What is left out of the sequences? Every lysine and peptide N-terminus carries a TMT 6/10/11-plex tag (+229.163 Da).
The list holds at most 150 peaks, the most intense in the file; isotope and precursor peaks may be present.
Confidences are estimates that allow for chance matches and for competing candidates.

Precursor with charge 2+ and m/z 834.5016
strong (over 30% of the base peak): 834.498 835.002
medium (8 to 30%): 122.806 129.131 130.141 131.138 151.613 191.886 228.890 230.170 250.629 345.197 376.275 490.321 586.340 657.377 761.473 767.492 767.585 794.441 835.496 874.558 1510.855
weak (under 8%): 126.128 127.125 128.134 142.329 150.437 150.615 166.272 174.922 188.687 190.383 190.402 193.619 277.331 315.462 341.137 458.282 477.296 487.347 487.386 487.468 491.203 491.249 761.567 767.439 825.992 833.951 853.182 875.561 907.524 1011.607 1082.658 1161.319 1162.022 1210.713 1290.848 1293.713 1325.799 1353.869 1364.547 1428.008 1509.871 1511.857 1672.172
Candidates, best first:
#1 DIQAHLTAVNK (0.99)
Mods: only the fixed ones | Formula: C68[13C]8H128N18[15N]2O21 | Theoretical neutral mass: 1666.9772 Da | Precursor mass error: +6.9 ppm | Protein match: Dipeptidase (E6L36_04890, A0A508YP96) | Residues: 426-436
Labelled peaks:
126.128 → reporter
127.125 → reporter
128.134 → reporter
129.131 → reporter
130.141 → reporter
131.138 → reporter
230.170 → whole tag
345.197 → b1
376.275 → y1
458.282 → b2
490.321 → y2
586.340 → b3
657.377 → b4
761.473 → y5
794.441 → b5
825.992 → parent-NH3²⁺
834.498 → parent²⁺
835.002 → parent²⁺ isotope
874.558 → y6
875.561 → y6 isotope
907.524 → b6
1011.607 → y7
1082.658 → y8
1210.713 → y9

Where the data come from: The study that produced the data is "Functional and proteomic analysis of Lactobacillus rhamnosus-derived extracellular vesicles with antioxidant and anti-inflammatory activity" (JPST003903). Source species: Lacticaseibacillus rhamnosus. Conditions of this sample: strain: BS-Pro-8 (KCTC 15876BP); material: bacterial vesicles (extracellular vesicles and cell-derived vesicles, pooled); method: TMT 6-plex, nano-LC C18, Orbitrap Exploris 480; tmt channels: extracellular vesicles and cell-derived vesicles. Digest: trypsin. The spectra were recorded with HCD fragmentation.